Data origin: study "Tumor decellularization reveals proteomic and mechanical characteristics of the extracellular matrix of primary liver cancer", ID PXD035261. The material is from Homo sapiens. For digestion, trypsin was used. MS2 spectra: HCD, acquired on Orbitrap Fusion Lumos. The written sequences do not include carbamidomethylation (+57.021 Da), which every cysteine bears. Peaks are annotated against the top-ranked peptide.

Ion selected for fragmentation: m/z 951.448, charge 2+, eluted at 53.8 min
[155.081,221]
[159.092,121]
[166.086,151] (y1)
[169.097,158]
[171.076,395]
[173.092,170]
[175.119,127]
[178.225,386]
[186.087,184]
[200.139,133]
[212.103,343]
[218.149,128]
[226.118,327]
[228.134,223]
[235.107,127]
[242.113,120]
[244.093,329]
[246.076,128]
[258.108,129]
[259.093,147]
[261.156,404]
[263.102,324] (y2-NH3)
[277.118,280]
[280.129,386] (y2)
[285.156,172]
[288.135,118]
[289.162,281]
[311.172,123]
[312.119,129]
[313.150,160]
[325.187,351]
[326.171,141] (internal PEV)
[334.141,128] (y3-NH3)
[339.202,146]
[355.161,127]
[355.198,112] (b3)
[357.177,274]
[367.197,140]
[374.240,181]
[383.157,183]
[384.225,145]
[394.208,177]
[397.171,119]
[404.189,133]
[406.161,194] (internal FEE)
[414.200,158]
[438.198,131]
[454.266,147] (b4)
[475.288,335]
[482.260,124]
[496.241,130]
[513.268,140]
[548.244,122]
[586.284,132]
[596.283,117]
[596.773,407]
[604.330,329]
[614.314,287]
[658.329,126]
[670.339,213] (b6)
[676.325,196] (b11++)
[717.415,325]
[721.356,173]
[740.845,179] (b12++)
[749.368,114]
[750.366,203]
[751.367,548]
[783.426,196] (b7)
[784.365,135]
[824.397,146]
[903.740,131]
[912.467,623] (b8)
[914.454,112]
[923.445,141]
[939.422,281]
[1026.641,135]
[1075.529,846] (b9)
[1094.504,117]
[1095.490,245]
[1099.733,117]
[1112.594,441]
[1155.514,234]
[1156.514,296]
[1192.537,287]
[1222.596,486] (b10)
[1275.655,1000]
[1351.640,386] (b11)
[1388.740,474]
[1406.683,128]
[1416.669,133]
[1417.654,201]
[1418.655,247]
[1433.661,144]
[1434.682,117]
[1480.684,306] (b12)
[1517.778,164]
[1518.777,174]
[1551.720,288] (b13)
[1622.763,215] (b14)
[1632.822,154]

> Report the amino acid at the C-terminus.
F, that is, phenylalanine.

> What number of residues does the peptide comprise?
Residues: 16.

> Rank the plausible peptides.
KPEVTDLEYFEEAANF
Reliability: near certain

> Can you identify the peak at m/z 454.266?
What appears at m/z 454.266 is b4, namely the first 4 residues (KPEV), charge 1+.